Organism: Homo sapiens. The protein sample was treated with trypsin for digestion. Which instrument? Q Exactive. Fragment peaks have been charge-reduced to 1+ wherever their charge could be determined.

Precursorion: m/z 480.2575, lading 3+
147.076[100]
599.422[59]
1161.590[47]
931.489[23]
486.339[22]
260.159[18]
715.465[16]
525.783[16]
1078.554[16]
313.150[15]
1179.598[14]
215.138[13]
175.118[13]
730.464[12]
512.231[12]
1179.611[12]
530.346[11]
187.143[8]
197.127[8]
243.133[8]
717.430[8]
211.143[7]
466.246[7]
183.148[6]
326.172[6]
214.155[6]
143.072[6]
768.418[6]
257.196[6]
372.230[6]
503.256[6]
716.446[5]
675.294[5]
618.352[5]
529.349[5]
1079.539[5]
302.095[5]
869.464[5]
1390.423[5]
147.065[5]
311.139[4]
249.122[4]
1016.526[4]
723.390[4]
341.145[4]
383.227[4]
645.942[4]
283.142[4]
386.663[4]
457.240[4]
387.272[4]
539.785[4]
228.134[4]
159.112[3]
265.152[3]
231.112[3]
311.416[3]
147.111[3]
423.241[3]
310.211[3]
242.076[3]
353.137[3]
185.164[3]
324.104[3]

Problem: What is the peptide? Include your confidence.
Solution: KKPLDGEYFTLQ (confident, 99%)

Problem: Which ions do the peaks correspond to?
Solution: y(1) at 147.076 | y(2) at 260.159 | b(2) at 257.196 | b(7) at 768.418 | b(8) at 931.489 | b(8)²⁺ at 466.246 | b(9) at 1078.554 | b(9)²⁺ at 539.785 | b(10) at 1179.598 | y(2)-NH3 at 243.133 | b(8)-H2O²⁺ at 457.240 | b(10)-H2O at 1161.590 | internal DGE at 302.095 | internal PLD at 326.172 | internal PLDGE at 512.231 | internal PLDGEY at 675.294